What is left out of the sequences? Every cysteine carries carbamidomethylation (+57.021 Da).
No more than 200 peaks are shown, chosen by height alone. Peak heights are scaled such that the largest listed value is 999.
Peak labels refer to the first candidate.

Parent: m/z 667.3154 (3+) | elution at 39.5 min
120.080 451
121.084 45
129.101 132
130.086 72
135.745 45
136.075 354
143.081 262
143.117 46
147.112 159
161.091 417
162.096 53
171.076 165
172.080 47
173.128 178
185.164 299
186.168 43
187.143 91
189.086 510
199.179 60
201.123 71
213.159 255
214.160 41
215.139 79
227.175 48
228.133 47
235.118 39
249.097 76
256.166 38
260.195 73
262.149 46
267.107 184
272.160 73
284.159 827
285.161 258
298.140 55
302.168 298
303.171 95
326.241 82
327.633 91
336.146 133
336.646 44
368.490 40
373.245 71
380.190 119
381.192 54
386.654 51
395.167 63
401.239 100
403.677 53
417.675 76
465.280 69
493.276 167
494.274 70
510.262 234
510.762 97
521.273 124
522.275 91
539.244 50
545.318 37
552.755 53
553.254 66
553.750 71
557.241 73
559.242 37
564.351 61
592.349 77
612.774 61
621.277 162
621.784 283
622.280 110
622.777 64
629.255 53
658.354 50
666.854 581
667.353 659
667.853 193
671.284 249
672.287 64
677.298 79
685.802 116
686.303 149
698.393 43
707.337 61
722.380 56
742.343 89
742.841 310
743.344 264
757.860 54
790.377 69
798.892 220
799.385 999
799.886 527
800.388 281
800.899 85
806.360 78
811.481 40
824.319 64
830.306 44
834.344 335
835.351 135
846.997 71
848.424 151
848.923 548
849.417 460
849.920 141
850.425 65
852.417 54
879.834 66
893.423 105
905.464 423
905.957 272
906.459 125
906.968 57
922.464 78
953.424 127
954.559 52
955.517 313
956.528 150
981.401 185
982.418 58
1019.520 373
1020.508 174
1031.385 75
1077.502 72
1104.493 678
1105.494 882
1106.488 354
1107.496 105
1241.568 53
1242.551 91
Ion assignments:
imm(F) 120.080
imm(F) iso1 121.084
imm(Y) 136.075
y2 262.149
b6-NH3 2+ 327.633
b6 2+ 336.146
b6 2+ iso1 336.646
b7 2+ 417.675
y9 2+ 510.262
y9 2+ iso1 510.762
b5 557.241
b6 671.284
b6 iso1 672.287
y6 722.380
b7 834.344
b7 iso1 835.351
y8 922.464
a8 953.424
y9-CH4SO 955.517
y9-CH4SO iso1 956.528
b8 981.401
y9 1019.520
What it could be:
#1 DRGNNNYFPAELM[+15.9949]TVSR (confidence 0.90)
Modified residues: oxidation on M13
Explained intensity: 17%
Bonds covered: 7 of 16
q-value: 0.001
From protein: Argonaute protein wago-1 (wago-1, Q21770)
Residues: 416-432
Neutral mass: 1998.924 Da

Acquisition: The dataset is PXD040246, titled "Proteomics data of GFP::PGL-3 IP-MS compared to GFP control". In terms of species, the sample is from Caenorhabditis elegans. Experimental condition: material: embryos; treatment: heat stress (26 °C); extract: GFP-Trap immunoprecipitation. The proteins had been digested by trypsin. Setup: Orbitrap Exploris 480, HCD.